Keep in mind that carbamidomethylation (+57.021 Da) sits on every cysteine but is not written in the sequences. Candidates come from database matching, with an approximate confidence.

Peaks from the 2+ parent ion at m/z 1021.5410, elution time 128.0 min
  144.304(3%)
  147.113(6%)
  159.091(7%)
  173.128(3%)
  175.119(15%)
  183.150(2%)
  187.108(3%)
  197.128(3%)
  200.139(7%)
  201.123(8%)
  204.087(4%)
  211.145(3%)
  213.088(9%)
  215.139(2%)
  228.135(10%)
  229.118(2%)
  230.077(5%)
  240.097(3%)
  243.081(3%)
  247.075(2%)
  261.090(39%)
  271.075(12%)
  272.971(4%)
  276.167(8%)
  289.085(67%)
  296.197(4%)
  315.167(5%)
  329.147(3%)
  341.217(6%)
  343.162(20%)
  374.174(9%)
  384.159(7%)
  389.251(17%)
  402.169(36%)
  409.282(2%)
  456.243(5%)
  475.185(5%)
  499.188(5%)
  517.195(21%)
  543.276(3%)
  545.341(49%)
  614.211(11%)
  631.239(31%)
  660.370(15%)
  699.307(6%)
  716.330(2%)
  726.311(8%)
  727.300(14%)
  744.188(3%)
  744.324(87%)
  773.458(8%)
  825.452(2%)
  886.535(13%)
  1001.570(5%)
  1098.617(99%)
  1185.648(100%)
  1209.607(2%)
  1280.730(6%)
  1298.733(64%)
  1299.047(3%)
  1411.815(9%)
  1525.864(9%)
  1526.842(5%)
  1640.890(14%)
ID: (+26)-DM(ox)IDNLLSPDLIDGVLTR
Match probability: 0.75
Also possible: anything else - 0.25
Measured neutral mass: 2041.067 Da
Matched peaks: int. LS-CO 173.128, y1 175.119, int. LT-H2O 197.128, int. NL-CO 200.139, int. LS 201.123, int. PD 213.088, int. LT 215.139, int. NL 228.135, int. ID 229.118, int. DN 230.077, a2 261.090, b2-H2O 271.075, y2 276.167, b2 289.085, int. NLL 341.217, int. IDN 343.162, a3 374.174, b3-H2O 384.159, y3 389.251, b3 402.169, int. IDNL 456.243, b4-H2O 499.188, b4 517.195, y5 545.341, b5-NH3 614.211, b5 631.239, y6 660.370, a6 716.330, b6-H2O 726.311, b6-NH3 727.300, b6 744.324, y7 773.458, y8 886.535, y9 1001.570, y10 1098.617, y11 1185.648, y12-H2O 1280.730, y12 1298.733, y13 1411.815, y14 1525.864, y15 1640.890

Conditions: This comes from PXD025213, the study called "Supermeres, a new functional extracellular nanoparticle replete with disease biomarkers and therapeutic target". Taxonomy: Homo sapiens. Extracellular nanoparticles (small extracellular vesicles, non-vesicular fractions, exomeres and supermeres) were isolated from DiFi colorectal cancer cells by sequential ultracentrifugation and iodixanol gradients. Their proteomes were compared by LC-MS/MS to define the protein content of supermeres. The digestion used trypsin. The fragmentation method was HCD, and the measurements were made on Q Exactive Plus.